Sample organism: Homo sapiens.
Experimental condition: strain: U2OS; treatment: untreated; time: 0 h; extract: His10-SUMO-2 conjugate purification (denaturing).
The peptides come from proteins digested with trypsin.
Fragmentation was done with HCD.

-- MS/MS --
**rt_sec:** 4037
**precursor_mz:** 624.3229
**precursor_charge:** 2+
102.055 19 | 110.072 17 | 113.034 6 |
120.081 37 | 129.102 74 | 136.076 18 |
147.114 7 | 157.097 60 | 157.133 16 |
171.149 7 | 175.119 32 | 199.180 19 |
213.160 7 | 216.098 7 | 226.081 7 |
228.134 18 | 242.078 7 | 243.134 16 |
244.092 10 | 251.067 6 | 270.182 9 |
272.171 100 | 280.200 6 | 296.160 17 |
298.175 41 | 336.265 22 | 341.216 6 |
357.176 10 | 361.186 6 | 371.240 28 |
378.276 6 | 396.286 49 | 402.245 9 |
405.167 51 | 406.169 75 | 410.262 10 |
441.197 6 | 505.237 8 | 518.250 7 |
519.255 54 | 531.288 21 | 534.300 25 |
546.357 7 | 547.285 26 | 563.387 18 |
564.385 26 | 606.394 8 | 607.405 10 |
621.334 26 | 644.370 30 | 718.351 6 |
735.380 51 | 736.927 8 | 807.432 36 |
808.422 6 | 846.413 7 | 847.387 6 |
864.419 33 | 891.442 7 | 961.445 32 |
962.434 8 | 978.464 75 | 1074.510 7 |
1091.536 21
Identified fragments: y(1) at 175.119 | y(2) at 272.171 | y(3) at 371.240 | y(4) at 534.300 | y(5) at 621.334 | y(6) at 735.380 | y(7) at 864.419 | y(8) at 978.464 | y(9) at 1091.536 | b(1) at 157.097 | b(2) at 270.182 | y(6)-NH3 at 718.351 | y(7)-H2O at 846.413 | y(7)-NH3 at 847.387 | y(8)-NH3 at 961.445 | y(9)-NH3 at 1074.510 | a(1) at 129.102 | internal NE-CO at 216.098 | internal NE-H2O at 226.081 | internal LN at 228.134 | internal NE at 244.092 | internal LNE at 357.176 | Imm-E at 102.055 | Imm-Y at 136.076
Likeliest peptide: (+43.01)-LLNENSYVPR
Certainty: almost certain
Modified residues: carbamylation on the N-terminus; Formula: C54H86N16O18; Monoisotopic mass: 1246.6306 Da; Mass error: +0.5 ppm; Explained intensity: 48%; Bonds covered: 9 of 9; Protein match: Transferrin receptor protein 1 (TFRC, P02786); Observed mass: 1246.631 Da